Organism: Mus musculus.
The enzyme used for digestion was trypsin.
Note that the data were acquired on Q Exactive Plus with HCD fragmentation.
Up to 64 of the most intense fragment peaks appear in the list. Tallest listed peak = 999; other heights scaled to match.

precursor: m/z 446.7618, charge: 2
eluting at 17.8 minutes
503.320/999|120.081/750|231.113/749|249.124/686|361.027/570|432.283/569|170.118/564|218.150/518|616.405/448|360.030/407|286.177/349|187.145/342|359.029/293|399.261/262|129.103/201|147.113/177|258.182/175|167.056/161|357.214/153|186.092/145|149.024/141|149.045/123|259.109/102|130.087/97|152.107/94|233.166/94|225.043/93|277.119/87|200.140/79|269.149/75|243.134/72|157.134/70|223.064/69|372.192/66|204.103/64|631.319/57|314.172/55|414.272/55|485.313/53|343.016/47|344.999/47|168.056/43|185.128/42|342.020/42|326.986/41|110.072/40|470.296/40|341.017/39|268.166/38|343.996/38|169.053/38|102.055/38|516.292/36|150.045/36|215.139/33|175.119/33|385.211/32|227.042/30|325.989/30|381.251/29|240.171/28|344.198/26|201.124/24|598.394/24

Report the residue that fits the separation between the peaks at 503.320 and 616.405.
Peak-to-peak difference 113.085; matches leucine or isoleucine (L/I), residue mass 113.084.

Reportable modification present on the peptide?
Affirmative: hydroxyisobutyrylation on K5.

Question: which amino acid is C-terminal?
The residue is lysine (K).

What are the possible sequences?
EFLAK[+86.0368]AK [probable, 90%]

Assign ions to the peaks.
mz,ion
102.055,a1+
120.081,F immonium
129.103,y1-H2O+
130.087,y1-NH3+
147.113,y1+
157.134,internal LA-CO
185.128,internal LA
200.140,y2-H2O+
201.124,y2-NH3+
218.150,y2+
249.124,a2+
258.182,internal AK[+86.0368]-CO
259.109,b2-H2O+
277.119,b2+
286.177,internal AK[+86.0368]
357.214,internal AK[+86.0368]A
372.192,b3-H2O+
399.261,internal LAK[+86.0368]
414.272,y3-H2O+
432.283,y3+
470.296,internal LAK[+86.0368]A
485.313,y4-H2O+
503.320,y4+
616.405,y5+

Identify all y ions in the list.
y1, y2, y3, y4 and y5.